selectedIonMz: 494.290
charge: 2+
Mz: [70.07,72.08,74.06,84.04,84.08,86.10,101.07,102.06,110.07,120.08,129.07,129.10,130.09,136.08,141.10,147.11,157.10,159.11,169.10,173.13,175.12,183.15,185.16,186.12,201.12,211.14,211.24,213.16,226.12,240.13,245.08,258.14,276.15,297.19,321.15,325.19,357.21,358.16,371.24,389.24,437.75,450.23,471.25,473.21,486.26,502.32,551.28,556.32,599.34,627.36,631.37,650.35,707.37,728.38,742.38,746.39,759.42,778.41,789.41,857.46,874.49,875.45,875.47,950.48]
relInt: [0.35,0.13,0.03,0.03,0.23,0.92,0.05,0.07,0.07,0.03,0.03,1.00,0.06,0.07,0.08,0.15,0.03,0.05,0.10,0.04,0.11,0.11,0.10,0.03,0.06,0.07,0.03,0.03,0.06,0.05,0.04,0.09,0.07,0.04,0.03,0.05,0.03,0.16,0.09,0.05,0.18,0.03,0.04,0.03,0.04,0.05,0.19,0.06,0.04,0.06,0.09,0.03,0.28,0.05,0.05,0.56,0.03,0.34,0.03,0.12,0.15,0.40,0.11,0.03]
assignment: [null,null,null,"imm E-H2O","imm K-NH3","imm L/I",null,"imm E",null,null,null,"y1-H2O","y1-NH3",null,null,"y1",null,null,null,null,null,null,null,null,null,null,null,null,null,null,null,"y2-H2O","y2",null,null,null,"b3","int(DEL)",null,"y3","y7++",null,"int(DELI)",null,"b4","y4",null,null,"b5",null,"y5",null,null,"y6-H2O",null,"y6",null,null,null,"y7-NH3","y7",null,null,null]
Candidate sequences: {"IKDELIEK": "high, 99%"}
Modifications: none
Protein's organism: Candidatus Nitrosocaldus
Residues the ladder does not order: none

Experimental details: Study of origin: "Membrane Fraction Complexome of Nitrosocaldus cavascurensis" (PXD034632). The sample was prepared from Candidatus Nitrosocaldus cavascurensis. The study investigates the subunit composition of the archaeal ammonia monooxygenase (AMO) complex using blue-native PAGE complexome profiling of membrane protein complexes. This dataset covers the thermophilic ammonia-oxidizing archaeon Nitrosocaldus cavascurensis, grown as a bioreactor batch culture; selected gel bands from one membrane preparation were analysed by mass spectrometry. Sample conditions: material: cell membrane fraction; medium: freshwater medium with 1 mM ammonium chloride and 1 mM pyruvate; setting: bioreactor batch culture at 68 °C, pH 7.0; extract: n-dodecyl-beta-D-maltoside solubilized membrane proteins, blue-native PAGE gel bands. Digestion was done with trypsin. Spectrometer: Q Exactive HF. Where isotope peaks gave a fragment's charge, it was converted to its singly charged m/z.